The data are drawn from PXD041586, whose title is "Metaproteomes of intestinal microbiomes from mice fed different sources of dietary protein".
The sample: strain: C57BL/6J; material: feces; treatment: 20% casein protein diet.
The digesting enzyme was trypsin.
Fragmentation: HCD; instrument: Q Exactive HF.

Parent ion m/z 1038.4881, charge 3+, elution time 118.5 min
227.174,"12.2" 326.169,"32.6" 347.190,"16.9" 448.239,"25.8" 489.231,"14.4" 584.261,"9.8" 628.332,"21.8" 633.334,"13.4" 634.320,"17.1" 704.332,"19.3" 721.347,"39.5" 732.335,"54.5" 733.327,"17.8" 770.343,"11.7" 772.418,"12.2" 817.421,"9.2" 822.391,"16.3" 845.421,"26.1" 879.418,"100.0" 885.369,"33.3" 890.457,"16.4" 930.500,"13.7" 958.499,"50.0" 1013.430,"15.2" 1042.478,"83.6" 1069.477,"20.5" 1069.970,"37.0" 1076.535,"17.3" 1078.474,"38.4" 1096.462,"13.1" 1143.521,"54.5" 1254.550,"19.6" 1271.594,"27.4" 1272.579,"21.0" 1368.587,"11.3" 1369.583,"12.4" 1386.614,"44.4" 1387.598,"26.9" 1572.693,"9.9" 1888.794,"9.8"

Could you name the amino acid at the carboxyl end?
K (lysine).

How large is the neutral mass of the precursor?
3112.442 Da = 3 × (m/z − 1.00728).

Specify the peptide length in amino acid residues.
The peptide is 27 residues long.

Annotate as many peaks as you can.
347.190  y_3+
448.239  y_4+
634.320  y_5+
721.347  y_6+
822.391  y_7+
879.418  y_8+
1042.478  y_9+
1143.521  y_10+
1271.594  y_11+
1386.614  y_12+
1572.693  y_13+
1888.794  y_16+
1078.474  y_19++
227.174  b_2+
772.418  b_7+
958.499  b_8+
704.332  y_6-NH3+
1254.550  y_11-NH3+
1368.587  y_12-H2O+
1369.583  y_12-NH3+
1069.477  y_19-H2O++
1069.970  y_19-NH3++
930.500  a_8+
326.169  int LPD
489.231  int PDIY
584.261  int PVASDN
732.335  int PDIYGW

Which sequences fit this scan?
LLPDIYGWPVASDNWDQTYGTSWTAEK
Estimated confidence: 0.99